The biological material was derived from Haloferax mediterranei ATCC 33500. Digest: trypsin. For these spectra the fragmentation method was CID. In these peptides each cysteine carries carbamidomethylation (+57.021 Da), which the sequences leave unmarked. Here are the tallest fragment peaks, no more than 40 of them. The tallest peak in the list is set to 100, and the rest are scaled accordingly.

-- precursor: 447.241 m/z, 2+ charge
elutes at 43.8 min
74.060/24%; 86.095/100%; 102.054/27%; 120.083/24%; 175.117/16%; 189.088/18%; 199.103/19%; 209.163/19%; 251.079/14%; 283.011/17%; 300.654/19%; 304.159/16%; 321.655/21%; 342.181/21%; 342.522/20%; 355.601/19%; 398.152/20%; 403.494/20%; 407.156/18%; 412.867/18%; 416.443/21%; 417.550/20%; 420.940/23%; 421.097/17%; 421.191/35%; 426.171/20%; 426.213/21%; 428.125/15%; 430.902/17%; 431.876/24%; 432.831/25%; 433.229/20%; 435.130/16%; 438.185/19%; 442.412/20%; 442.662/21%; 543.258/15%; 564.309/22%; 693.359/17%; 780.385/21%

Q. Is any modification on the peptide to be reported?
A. Modifications to report: none.

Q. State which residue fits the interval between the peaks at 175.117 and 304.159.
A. Taking the difference yields 129.042, in agreement with glutamate (E), residue mass 129.043.

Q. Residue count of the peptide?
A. It has 7 residues.

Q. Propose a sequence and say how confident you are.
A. LSEFLER
Confidence: confident, 99%
Could also be: none

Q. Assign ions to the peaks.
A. {"L/I immonium": 86.095, "E immonium": 102.054, "y1": 175.117, "y2": 304.159, "y4": 564.309, "y6": 780.385}